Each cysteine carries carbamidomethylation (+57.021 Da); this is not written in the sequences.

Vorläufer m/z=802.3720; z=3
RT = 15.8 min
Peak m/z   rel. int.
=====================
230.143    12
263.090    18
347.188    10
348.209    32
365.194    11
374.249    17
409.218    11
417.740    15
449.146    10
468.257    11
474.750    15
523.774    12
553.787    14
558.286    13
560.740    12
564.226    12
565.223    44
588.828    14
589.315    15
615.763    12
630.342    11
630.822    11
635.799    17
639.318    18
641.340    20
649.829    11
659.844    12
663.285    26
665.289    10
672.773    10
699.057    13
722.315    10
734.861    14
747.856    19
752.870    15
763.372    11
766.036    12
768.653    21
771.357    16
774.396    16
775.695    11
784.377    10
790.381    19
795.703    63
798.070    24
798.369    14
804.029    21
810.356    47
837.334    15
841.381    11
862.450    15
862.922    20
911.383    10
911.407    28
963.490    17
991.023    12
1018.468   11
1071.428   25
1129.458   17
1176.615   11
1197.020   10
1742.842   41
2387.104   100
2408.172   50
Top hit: NIHIGNNVTVNTGCTFVDCNR, very strong, 99%
Monoisotopic mass: 2404.1012 Da
Precursor mass error: -2.9 ppm
Intensity explained: 26%
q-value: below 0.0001
Observed mass: 2404.094 Da
Fragment assignments:
| m/z | ion |
|---|---|
| 347.188 | b3-H2O |
| 365.194 | b3 |
| 564.226 | y4 |
| 630.822 | b12-NH3++ |
| 663.285 | y5 |
| 747.856 | b14++ |
| 763.372 | b7 |
| 798.369 | b15++ |
| 810.356 | y6 |
| 862.450 | b8 |
| 862.922 | b16-H2O++ |
| 911.407 | y7 |
| 963.490 | b9 |
| 1071.428 | y8 |
| 1176.615 | b11 |
| 1742.842 | b16 |

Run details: Source species: Akkermansia muciniphila ATCC BAA-835. Recorded for this sample: strain: ATCC BAA-835; treatment: monoculture; medium: BHI base medium; material: cell pellet; time: 24 h. The peptides result from digestion with trypsin. Recorded on timsTOF Pro.